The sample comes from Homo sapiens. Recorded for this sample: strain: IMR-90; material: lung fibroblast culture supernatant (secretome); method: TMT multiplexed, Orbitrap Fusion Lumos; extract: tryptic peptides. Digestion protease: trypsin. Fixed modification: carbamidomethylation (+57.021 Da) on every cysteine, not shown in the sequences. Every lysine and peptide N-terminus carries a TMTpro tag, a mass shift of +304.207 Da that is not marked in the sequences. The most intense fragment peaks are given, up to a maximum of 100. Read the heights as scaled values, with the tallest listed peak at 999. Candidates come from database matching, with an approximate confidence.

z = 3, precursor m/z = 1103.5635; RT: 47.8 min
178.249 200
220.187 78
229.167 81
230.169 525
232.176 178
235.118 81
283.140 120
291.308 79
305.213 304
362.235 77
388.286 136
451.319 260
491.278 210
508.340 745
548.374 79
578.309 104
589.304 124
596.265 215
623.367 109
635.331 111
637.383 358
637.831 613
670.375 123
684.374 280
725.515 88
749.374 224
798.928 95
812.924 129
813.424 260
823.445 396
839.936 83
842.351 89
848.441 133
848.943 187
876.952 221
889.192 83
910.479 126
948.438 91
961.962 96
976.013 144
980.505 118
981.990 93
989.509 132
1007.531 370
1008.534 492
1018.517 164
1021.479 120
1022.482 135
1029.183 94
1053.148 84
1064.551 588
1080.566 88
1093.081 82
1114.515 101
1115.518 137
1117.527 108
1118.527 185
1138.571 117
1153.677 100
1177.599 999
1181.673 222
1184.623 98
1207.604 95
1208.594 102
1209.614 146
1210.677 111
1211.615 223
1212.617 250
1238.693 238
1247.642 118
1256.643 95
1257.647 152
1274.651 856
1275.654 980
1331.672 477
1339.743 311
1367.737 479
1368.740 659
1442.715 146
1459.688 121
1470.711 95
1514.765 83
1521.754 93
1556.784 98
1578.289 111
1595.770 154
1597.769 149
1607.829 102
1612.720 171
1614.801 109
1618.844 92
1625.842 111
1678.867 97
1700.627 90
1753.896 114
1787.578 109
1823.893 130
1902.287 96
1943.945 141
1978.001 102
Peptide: GESGNKGEP[+15.9949]GSAGPQGPP[+15.9949]GPSGEEGK
Confidence in the match: 70%
Close rivals: none
Observed mass: 3307.669 Da
Fragment matches: y9 = 1177.60; y10 isotope = 1275.65; y10 = 1274.65; y2 = 508.34; b8 isotope = 1368.74; y10^2 = 637.83; y8 = 1064.55; b8 = 1367.74; y11 = 1331.67; y5 = 823.45; y7 = 1007.53; y3 = 637.38; a8 = 1339.74; intact tag = 305.21; b8^2 = 684.37; y1 = 451.32; b7 = 1238.69; b5 = 749.37; b6 = 1181.67; b13^2 = 876.95; b2 = 491.28; b12^2 isotope = 848.94; y12-17 = 1442.72; b12^2 = 848.44; b15^2 = 989.51; b11^2 = 812.92; y6 = 910.48; y9^2 = 589.30; GPQ internal = 283.14; b15-18^2 = 980.51; b4 = 635.33; b3 = 578.31; b15 = 1978.00; a6 = 1153.68; y13 = 1556.78; y10-18 = 1256.64; b12-17^2 = 839.94; b1 = 362.24